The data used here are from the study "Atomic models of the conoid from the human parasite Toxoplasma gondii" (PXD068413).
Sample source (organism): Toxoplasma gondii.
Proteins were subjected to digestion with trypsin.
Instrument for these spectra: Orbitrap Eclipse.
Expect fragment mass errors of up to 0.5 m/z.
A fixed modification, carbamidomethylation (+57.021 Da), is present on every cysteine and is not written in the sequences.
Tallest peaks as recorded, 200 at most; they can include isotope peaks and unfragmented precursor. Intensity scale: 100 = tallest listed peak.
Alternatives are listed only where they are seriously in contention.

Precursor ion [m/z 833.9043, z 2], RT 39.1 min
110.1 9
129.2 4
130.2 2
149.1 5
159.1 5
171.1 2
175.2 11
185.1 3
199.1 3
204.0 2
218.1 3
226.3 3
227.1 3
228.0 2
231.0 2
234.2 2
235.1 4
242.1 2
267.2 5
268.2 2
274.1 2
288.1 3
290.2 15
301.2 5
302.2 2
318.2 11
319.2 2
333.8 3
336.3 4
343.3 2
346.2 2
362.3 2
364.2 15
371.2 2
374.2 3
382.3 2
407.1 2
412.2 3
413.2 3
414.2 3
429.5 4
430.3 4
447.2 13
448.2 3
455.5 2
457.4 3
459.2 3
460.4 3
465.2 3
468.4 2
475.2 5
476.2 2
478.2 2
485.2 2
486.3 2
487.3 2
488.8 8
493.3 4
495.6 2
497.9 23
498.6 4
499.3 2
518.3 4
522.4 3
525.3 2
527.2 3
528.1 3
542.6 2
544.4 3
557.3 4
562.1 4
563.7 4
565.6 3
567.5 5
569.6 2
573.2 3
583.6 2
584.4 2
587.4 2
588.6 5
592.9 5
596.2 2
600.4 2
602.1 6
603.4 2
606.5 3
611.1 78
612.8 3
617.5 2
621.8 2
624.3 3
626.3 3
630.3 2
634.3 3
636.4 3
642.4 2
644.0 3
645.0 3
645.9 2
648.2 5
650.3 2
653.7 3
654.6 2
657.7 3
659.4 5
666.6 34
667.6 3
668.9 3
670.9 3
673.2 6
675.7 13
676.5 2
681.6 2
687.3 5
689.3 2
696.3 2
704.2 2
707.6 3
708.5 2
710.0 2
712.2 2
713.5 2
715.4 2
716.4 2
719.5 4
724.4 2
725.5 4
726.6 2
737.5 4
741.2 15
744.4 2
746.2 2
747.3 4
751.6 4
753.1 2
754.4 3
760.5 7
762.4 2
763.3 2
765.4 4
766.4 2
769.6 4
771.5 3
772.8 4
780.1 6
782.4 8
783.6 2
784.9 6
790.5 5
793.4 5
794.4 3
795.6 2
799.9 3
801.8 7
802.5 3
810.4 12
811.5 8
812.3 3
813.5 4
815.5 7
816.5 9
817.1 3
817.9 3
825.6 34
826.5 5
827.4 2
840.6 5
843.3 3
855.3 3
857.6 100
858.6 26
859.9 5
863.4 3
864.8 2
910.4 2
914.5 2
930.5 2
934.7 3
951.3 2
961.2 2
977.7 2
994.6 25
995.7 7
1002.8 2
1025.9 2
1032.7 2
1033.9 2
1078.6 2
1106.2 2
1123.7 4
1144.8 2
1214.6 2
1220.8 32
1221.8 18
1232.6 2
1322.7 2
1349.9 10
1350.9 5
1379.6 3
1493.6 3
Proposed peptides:
* WMEPEHPTAQTAIR 99%
Formula: C73H111N21O22S; Theoretical neutral mass: 1665.7933 Da; Precursor mass error: +0.4 ppm; Matched intensity: 48%; Backbone bonds with an ion: 10 of 13; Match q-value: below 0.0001; Organism: Toxoplasma gondii; Precursor neutral mass: 1665.794 Da; Residues the ladder does not order: A9-A12
Fragment assignments:
- y8, 857.6
- y11++, 611.1
- y12-H2O++, 666.6
- y11, 1220.8
- y8 13C, 858.6
- y9, 994.6
- y9++, 497.9
- y11 13C, 1221.8
- a2, 290.2
- y13++, 741.2
- b3, 447.2
- y12++, 675.7
- b6, 810.4
- y1, 175.2
- b2, 318.2
- y12, 1349.9
- imm(H), 110.1
- y9-H2O++, 488.8
- a6, 782.4
- b6 13C, 811.5
- y7, 760.5
- y9 13C, 995.7
- y6, 659.4
- y8-NH3, 840.6
- y12 13C, 1350.9
- y10, 1123.7
- b4, 544.4
- b3 13C, 448.2
- b12, 1379.6